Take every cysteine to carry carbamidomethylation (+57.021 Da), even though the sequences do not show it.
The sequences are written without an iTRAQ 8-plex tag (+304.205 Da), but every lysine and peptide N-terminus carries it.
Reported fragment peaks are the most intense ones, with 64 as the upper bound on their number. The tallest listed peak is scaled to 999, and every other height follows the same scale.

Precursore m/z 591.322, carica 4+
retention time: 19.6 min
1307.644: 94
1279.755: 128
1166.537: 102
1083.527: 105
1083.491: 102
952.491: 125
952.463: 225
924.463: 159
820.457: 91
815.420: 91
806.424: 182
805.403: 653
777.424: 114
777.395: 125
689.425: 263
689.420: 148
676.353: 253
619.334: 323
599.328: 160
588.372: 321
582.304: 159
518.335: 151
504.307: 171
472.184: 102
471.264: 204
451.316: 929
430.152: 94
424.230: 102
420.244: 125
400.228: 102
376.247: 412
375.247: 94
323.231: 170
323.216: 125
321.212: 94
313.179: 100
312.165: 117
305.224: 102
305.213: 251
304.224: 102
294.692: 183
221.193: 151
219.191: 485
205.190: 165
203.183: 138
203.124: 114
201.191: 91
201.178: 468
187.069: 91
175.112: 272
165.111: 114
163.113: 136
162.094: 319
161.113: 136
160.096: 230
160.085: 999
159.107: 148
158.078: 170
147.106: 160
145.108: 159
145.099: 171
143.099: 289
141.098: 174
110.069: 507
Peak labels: {"tag ion": 305.21, "y(3)-NH3+": 312.17, "y(4)+": 400.23, "y(5)+": 471.26, "b(4)++": 518.34, "y(6)-NH3+": 582.30, "y(6)+": 599.33, "y(11)+": 1083.53, "b(6)+": 1279.76}
Peptide: KVQAEDEANGLQAAPGR (0.90)
Formula: C86[13C]14H168N30[15N]2O33 | Matched intensity: 10% | Source protein: CAP-Gly domain-containing linker protein 1 (Clip1, Q922J3) | Location: 127-143 | Observed mass: 2361.259 Da | Residues the ladder does not order: K1-A4, E5-D6, E7-L11, A14-R17

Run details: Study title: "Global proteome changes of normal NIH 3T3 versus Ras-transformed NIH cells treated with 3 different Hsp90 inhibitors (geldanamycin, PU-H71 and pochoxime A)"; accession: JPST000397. Sample organism: Mus musculus. Experimental condition: material: cultured fibroblast cells; time: 24 h treatment; medium: DMEM with 10% fetal bovine serum; mixed in run: normal NIH-3T3 and Ras-transformed NIH-3T3 cells treated with vehicle (DMSO), geldanamycin, PU-H71 or pochoxime A. The enzyme used for digestion was trypsin. Acquisition was done on TripleTOF 5600.